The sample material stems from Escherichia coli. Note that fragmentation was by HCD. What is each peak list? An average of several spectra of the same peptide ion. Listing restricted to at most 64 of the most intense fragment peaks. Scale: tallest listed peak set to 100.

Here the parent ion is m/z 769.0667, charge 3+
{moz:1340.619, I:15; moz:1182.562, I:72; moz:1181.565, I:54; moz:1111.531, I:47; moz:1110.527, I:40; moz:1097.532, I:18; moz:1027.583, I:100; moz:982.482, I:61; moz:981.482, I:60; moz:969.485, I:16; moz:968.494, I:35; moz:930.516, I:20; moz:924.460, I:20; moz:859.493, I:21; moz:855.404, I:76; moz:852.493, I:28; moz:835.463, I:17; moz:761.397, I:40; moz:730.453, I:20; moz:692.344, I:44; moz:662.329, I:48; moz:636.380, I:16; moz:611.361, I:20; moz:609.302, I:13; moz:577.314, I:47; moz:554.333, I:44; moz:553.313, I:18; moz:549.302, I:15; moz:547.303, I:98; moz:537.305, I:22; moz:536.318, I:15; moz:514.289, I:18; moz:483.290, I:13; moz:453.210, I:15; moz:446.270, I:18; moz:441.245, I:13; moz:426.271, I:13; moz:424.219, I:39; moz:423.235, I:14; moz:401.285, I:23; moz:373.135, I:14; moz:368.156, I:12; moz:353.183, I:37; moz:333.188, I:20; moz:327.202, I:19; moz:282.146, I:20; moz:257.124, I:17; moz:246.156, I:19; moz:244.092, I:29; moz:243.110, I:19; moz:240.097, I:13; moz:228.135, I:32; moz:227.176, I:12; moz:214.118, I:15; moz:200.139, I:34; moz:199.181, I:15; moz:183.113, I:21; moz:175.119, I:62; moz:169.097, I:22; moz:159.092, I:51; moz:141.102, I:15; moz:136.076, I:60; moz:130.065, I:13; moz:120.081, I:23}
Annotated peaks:
| m/z | ion |
|---|---|
| 855.404 | y7 |
| 175.119 | y1 |
| 136.076 | Y immonium |
| 577.314 | y5 |
| 692.344 | y6 |
| 968.494 | y8 |
| 852.493 | b7 |
| 333.188 | y3 |
| 246.156 | y2 |
| 446.270 | y4 |
| 1097.532 | y9 |
| 835.463 | b7-NH3 |
| 969.485 | y8 iso1 |
| 1340.619 | y11 |
| 199.181 | a2 |
| 373.135 | internal DQE |
| 483.290 | b4 |
| 227.176 | b2 |
Proposed sequence: LLQQQQIIDQELYDMLSAR
Confidence: 99%
Runners-up: nothing close
Chemical formula: C100H165N27O33S
Calculated mass: 2304.1784 Da
Cleavages seen: 13 of 18
Source protein: Penicillin-binding protein 1B (mrcB, P02919)
Taxon: Escherichia coli
Order not shown by the fragments: Q5-I7, D9-Q10